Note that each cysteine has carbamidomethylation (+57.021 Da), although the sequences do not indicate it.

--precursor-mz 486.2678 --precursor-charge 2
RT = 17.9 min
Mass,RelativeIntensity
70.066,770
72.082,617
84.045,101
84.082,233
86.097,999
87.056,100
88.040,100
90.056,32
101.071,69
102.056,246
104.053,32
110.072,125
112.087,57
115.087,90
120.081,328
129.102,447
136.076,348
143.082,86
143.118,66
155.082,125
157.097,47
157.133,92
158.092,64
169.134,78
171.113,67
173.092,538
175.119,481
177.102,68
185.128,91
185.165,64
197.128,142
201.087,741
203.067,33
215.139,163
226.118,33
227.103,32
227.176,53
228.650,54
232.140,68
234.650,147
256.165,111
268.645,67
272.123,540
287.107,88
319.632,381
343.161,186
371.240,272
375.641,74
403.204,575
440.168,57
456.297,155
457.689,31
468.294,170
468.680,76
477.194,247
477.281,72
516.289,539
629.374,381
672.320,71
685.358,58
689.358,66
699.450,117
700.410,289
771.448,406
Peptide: AEAALLGNGR (prob. 99%)
Chemical formula: C40H70N14O14
Monoisotopic mass: 970.5196 Da
Precursor error: +1.5 ppm
Share of listed intensity explained: 53%
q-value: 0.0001
From protein: Lipoprotein (MXAN_7000, Q1CWW0)
Protein positions: 316-325
Protein's organism: Myxococcus xanthus
Residues whose order the peaks leave open: A1-E2, G7-N8
Fragment matches:
imm L/I: 86.10
b_2: 201.09
y_4: 403.20
b_3: 272.12
y_5: 516.29
a_2: 173.09
y_1: 175.12
y_8: 771.45
y_6: 629.37
y_7: 700.41
imm E: 102.06
b_4: 343.16
internal AAL: 256.17
imm E-H2O: 84.05
imm N: 87.06
internal AL-CO: 157.13
internal AL: 185.13
internal AA-CO: 115.09
internal AA: 143.08
y_2: 232.14
internal LG: 171.11
internal LG-CO: 143.12
y_1-NH3: 158.09
imm R-NH3: 112.09
internal LL: 227.18

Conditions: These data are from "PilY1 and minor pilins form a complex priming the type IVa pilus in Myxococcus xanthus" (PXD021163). The sample under study is from Myxococcus xanthus DK 1622. Sample details: strain: DK1622 derivative. Peptides were generated by digestion with trypsin. Data acquired on Q Exactive.